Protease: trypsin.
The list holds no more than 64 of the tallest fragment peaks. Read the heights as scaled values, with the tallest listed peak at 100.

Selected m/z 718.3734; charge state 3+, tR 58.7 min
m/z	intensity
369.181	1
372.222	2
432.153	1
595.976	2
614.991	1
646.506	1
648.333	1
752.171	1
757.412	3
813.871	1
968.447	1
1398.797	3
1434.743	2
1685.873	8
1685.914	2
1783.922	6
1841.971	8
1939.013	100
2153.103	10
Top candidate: DVPGVGDDALKDLDERGIIR, 90%
Mods: none; Chemical formula: C91H153N27O33; Calculated monoisotopic mass: 2152.1124 Da; Backbone bonds with an ion: 8 of 19; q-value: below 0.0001; Residues whose order the peaks leave open: D1-V2, G6-D7, A9-L13, E15-R20
Ion assignments: y6++ = 372.222, y12 = 1398.797, y13++ = 757.412, y15 = 1685.873, y17 = 1841.971, y18 = 1939.013, b4 = 369.181, b13++ = 648.333, p = 2153.103